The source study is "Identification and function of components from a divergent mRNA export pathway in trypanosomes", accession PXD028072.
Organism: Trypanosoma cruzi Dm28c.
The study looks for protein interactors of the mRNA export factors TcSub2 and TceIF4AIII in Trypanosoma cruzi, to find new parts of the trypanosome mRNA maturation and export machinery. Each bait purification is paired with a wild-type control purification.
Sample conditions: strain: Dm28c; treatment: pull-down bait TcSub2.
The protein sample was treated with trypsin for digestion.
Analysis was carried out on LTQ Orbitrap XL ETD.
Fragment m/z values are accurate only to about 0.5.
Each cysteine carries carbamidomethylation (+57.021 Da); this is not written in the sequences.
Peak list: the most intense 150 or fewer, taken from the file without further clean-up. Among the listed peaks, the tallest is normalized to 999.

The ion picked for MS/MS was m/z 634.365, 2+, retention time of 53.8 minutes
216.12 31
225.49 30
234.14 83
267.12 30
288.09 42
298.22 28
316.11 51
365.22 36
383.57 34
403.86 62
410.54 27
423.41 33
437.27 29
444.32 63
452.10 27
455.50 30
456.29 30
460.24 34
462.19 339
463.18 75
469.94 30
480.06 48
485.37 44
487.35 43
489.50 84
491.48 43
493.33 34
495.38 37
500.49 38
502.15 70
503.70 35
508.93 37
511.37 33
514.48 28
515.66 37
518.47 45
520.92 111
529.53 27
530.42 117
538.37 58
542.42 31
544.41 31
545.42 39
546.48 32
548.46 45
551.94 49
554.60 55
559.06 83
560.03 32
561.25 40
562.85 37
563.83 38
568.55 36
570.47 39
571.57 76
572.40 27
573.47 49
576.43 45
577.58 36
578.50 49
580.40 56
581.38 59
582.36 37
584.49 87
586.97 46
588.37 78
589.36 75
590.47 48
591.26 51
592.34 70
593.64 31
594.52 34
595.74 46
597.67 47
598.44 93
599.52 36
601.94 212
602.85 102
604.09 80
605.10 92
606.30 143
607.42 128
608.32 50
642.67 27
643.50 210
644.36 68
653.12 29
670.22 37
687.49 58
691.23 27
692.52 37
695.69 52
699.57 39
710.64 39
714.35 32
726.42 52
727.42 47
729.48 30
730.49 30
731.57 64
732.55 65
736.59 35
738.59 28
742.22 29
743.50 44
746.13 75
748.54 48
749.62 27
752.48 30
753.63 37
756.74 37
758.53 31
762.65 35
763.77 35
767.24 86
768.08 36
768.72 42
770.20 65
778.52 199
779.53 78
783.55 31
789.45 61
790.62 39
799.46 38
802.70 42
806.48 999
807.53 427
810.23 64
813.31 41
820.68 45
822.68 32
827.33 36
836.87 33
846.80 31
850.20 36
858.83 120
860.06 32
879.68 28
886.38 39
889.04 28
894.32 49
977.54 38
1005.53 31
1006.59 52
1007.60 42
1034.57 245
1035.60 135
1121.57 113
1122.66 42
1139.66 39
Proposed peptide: RLIFLYPMSK (prob. 95%)
Modified residues: none
Chemical formula: C61H98N14O13S
Monoisotopic mass: 1266.7159 Da
Intensity explained: 33%
Cleavages seen: 5 of 9
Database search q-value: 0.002
Measured neutral mass: 1266.715 Da
Fragment annotation:
234.14 y2
462.19 y4
530.42 b4
643.50 b5
806.48 b6
1034.57 b8
1121.57 b9
216.12 y2-18
789.45 b6-17
778.52 a6
463.18 y4 M+1
644.36 b5 M+1
790.62 b6-17 M+1
807.53 b6 M+1
1035.60 b8 M+1
1122.66 b9 M+1